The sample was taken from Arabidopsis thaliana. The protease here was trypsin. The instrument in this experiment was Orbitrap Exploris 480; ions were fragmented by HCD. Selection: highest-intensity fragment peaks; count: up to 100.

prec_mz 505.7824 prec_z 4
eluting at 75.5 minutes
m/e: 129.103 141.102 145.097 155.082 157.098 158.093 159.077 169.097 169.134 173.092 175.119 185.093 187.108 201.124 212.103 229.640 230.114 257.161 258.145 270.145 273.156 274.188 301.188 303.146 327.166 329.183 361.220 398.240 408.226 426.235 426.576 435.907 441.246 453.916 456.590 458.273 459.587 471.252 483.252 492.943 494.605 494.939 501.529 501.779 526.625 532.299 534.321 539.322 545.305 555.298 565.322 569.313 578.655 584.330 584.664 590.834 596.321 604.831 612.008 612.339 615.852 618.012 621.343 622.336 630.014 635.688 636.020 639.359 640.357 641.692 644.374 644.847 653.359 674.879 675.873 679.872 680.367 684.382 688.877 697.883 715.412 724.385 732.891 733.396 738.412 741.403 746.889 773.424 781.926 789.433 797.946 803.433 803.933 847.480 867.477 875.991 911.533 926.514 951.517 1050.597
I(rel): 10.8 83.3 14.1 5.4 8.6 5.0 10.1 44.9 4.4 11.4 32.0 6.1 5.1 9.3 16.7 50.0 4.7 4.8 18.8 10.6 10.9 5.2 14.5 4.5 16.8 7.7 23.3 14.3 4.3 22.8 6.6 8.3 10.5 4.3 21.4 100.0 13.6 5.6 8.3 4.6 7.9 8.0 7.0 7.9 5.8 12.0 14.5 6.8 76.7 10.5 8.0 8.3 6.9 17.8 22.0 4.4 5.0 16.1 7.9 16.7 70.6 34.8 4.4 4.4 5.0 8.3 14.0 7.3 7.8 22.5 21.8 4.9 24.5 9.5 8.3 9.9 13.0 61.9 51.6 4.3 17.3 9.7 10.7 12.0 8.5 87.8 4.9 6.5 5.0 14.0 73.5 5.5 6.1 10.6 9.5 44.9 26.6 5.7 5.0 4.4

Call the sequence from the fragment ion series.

The precursor's neutral mass is 2019.100 Da, given m/z 505.7824 and charge 4+.

We read the y series from the C-terminus, starting from water plus a proton (19.018):
y1 175.119: +156.101 = R
y2 274.188: +99.069 = V
y3 361.220: +87.032 = S
y4 458.273: +97.053 = P
y5 545.305: +87.032 = S
y6 644.374: +99.069 = V
y7 715.412: +71.038 = A
y9 911.533: +196.121 = a gap that fits P + V (order open)
Last y ion to whole peptide (MH+): 1108.57 = a gap of unknown composition

b fragments, read from the N-terminus, starting with one proton (1.007):
b2 169.097: +168.090 = a gap that fits A + P (order open)
b3 270.145: +101.048 = T
b4 327.166: +57.021 = G
b5 426.235: +99.069 = V
b6 539.322: +113.087 = L/I
b7 653.359: +114.037 = N

Between the cleavages of b 653.359 and y 911.533, by the precursor mass: 456.22 = a gap of unknown composition

Result: [gap 168.090]TGVLN[gap 456.22][gap 196.121]AVSPSVR, incomplete where a mass is shown. Any L could be I.

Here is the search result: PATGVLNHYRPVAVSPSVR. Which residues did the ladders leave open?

PA weighs 168.090, for the gap of 168.090.
HYR weighs 456.223, for the gap of 456.22.
PV weighs 196.121, for the gap of 196.121.
The peptide's calculated mass is 2019.101 Da.

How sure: confident, 99%
What each peak is: {"129.103": "internal GV-CO", "141.102": "a2", "145.097": "internal AT-CO", "155.082": "internal AT-H2O", "157.098": "internal GV", "158.093": "y1-NH3", "159.077": "internal TG", "169.097": "b2", "173.092": "internal AT", "175.119": "y1", "185.093": "internal SP", "187.108": "internal VS", "212.103": "internal ATG-H2O", "229.640": "y4++", "230.114": "internal ATG", "257.161": "y2-NH3", "258.145": "internal TGV", "270.145": "b3", "273.156": "y5++", "274.188": "y2", "327.166": "b4", "329.183": "internal ATGV", "361.220": "y3", "398.240": "a5", "408.226": "b5-H2O", "426.235": "b5", "435.907": "b12+++", "441.246": "y4-NH3", "456.590": "y12+++", "458.273": "y4", "459.587": "b13+++", "494.605": "y13+++", "494.939": "y13+++ isotope", "501.529": "precursor-NH3++++", "501.779": "precursor-NH3++++ isotope", "532.299": "y14+++", "534.321": "y10++", "539.322": "b6", "545.305": "y5", "555.298": "b10++", "565.322": "y15+++", "584.330": "y16+++", "584.664": "y16+++ isotope", "615.852": "y11++", "618.012": "y17+++", "641.692": "y18+++", "644.374": "y6", "644.847": "b12-NH3++", "653.359": "b7", "675.873": "y12-NH3++", "679.872": "b13-H2O++", "680.367": "b13-NH3++", "684.382": "y12++", "688.877": "b13++", "715.412": "y7", "732.891": "y13-NH3++", "733.396": "y13-NH3++ isotope", "738.412": "b14++", "741.403": "y13++", "781.926": "b15++", "789.433": "y14-NH3++", "797.946": "y14++", "847.480": "y15++", "867.477": "y16-NH3++", "875.991": "y16++", "911.533": "y9", "926.514": "y17++"}